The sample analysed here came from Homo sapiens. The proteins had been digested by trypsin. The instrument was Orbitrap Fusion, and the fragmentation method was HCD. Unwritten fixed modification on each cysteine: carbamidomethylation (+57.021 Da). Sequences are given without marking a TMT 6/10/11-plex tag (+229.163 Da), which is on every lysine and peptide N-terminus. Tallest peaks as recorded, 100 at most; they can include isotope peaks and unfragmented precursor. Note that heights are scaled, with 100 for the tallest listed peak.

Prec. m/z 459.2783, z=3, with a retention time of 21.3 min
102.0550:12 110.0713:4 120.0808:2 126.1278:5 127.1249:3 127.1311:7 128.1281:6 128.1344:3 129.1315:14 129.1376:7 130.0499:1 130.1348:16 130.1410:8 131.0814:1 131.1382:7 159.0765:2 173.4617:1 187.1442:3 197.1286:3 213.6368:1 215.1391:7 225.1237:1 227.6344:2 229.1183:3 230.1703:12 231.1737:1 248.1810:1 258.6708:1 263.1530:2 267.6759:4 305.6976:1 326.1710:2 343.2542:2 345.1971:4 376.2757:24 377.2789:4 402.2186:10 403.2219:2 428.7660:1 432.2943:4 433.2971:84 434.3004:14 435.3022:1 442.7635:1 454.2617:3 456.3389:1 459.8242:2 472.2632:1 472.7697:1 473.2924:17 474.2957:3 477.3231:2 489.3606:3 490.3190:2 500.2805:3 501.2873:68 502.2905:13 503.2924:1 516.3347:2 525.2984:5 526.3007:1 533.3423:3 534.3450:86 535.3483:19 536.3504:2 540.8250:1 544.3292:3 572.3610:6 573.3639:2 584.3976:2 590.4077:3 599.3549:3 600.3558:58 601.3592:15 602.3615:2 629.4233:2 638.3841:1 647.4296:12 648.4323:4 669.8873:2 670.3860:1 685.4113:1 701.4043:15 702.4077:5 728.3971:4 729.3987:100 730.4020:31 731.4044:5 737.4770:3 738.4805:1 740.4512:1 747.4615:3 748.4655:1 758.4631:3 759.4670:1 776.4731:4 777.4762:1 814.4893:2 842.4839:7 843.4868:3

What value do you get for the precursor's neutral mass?
Evaluating 3 × (m/z − 1.00728) gives 1374.813 Da.

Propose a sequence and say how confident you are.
{"DGVVEITGK": "very high, 99%"}

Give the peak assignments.
102.0550 = imm E | 126.1278 = reporter ion | 127.1249 = reporter ion | 127.1311 = reporter ion | 128.1281 = reporter ion | 128.1344 = reporter ion | 129.1315 = reporter ion | 129.1376 = reporter ion | 130.1348 = reporter ion | 130.1410 = reporter ion | 131.0814 = int. TG-CO | 131.1382 = reporter ion | 159.0765 = int. TG | 187.1442 = int. IT-CO | 197.1286 = int. IT-H2O | 215.1391 = int. IT | 229.1183 = int. VE | 230.1703 = tag ion | 231.1737 = tag ion M+1 | 258.6708 = y(3)-H2O²⁺ | 267.6759 = y(3)²⁺ | 345.1971 = b(1) | 376.2757 = y(1) | 377.2789 = y(1) M+1 | 402.2186 = b(2) | 403.2219 = b(2) M+1 | 433.2971 = y(2) | 434.3004 = y(2) M+1 | 435.3022 = y(2) M+2 | 473.2924 = a(3) | 474.2957 = a(3) M+1 | 501.2873 = b(3) | 502.2905 = b(3) M+1 | 503.2924 = b(3) M+2 | 516.3347 = y(3)-H2O | 534.3450 = y(3) | 535.3483 = y(3) M+1 | 536.3504 = y(3) M+2 | 572.3610 = a(4) | 573.3639 = a(4) M+1 | 600.3558 = b(4) | 601.3592 = b(4) M+1 | 602.3615 = b(4) M+2 | 629.4233 = y(4)-H2O | 647.4296 = y(4) | 648.4323 = y(4) M+1 | 701.4043 = a(5) | 702.4077 = a(5) M+1 | 729.3987 = b(5) | 730.4020 = b(5) M+1 | 731.4044 = b(5) M+2 | 758.4631 = y(5)-H2O | 759.4670 = y(5)-H2O M+1 | 776.4731 = y(5) | 777.4762 = y(5) M+1 | 814.4893 = a(6) | 842.4839 = b(6) | 843.4868 = b(6) M+1

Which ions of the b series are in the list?
b1, b2, b3, b4, b5 and b6.

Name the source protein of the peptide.
Heat shock protein beta-1 (HSPB1, P04792), residues 115 to 123.

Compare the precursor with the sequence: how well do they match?
theoretical_mz=459.2781; error=+0.5 ppm.